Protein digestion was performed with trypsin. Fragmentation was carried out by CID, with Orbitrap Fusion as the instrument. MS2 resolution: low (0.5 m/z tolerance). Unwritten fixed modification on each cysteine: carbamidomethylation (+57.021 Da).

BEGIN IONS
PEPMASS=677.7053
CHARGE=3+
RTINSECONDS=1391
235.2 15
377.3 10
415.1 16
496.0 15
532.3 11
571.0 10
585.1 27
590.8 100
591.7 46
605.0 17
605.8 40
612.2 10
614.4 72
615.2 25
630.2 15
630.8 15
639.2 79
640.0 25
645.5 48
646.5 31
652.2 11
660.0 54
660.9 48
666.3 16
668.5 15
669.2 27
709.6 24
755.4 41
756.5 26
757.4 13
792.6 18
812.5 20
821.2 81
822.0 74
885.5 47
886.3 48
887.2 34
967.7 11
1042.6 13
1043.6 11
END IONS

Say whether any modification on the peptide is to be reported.
No reportable modification.

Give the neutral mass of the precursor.
Mass (neutral) 2030.094 Da, computed as (m/z − 1.00728) × 3.

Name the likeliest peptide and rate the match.
VYKGAVHPHTAQQPQELK
Confidence: very strong
Not ruled out: none

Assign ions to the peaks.
y10++ or y16+++ = 590.8, y15++ = 821.2, y11++ = 639.2, y5 = 614.4, b12++ = 645.5, b16++ = 886.3, y16++ = 885.5, b7 = 755.4, b7 isotope = 756.5, y5 isotope = 615.2, b13++ = 709.6, y14++ = 792.6, a2 = 235.2, y9 = 1042.6, y9 isotope = 1043.6

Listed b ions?
b7, b12, b13 and b16.